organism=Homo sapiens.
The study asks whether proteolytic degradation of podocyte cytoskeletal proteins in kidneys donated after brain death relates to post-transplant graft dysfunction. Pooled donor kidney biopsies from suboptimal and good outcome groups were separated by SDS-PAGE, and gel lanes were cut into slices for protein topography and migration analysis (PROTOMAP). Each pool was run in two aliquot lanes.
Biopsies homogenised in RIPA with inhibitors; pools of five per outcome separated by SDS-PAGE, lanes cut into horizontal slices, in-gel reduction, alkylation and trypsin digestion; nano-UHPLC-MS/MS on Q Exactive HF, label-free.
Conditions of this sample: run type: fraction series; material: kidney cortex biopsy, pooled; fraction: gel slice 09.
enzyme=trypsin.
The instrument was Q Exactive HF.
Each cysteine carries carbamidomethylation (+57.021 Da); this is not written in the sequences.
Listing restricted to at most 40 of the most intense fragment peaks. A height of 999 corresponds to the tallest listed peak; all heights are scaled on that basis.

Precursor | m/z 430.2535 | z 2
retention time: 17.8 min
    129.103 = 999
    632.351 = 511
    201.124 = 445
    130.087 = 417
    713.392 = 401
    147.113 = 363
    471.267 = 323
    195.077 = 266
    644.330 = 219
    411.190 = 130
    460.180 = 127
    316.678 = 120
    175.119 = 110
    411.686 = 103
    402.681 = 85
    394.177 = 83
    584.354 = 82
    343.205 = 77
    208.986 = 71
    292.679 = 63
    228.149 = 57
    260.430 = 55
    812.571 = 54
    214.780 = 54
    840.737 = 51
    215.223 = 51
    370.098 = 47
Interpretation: ARKDLEK
Certainty: likely
Observed mass: 858.492 Da
Peak annotations: {"y1-H2O": 129.103, "y1-NH3": 130.087, "y1": 147.113, "b2": 228.149, "b5++": 292.679, "y5++": 316.678, "b4": 471.267, "b5": 584.354, "y5": 632.351, "b6": 713.392}